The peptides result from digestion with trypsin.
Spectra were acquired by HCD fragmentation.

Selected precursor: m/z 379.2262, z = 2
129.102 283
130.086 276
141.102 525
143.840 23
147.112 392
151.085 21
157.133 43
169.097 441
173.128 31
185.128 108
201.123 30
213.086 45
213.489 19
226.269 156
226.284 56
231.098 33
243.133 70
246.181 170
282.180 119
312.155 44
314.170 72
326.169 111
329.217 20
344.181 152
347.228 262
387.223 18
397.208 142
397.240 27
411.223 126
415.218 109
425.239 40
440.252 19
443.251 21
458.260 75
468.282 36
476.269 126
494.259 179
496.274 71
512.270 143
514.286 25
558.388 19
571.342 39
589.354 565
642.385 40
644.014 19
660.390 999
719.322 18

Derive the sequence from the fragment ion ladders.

Precursor record: m/z 379.2262 | charge 2+ | neutral mass 756.438 Da.

y ions: C-terminus first, starting mass water plus a proton (19.018):
y1 147.112: +128.094 = K
y2 246.181: +99.069 = V
y3 347.228: +101.047 = T
y4 476.269: +129.041 = E
y5 589.354: +113.085 = L/I
y6 660.390: +71.036 = A
From the end of the y ladder to the whole peptide (MH+): 97.06 = P

Beginning at a proton (1.007), read the b ions from the N-terminus:
b2 169.097: +168.090 = a gap consistent with A + P
b3 282.180: +113.083 = L/I
b4 411.223: +129.043 = E
b5 512.270: +101.047 = T
Step from the final b ion to the whole peptide (MH+ - H2O): 227.16 = a gap consistent with K + V

The sequence assigned to this spectrum is PALETVK, and its computed mass is 756.438 Da. Note that the steps do not separate L from I.

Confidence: 0.99
Fragment matches:
y1-18 129.102
y1-17 130.086
a2 141.102
y1 147.112
b2-18 151.085
int AL-28 157.133
b2 169.097
int TV-28 173.128
int AL 185.128
int TV 201.123
int ET-18 213.086
int ET 231.098
int LE 243.133
y2 246.181
b3 282.180
int ALE 314.170
int LET-18 326.169
y3-18 329.217
int LET 344.181
y3 347.228
b4 411.223
int ALET 415.218
int LETV 443.251
y4-18 458.260
y4 476.269
b5-18 494.259
b5 512.270
y5-18 571.342
y5 589.354
y6-18 642.385
y6 660.390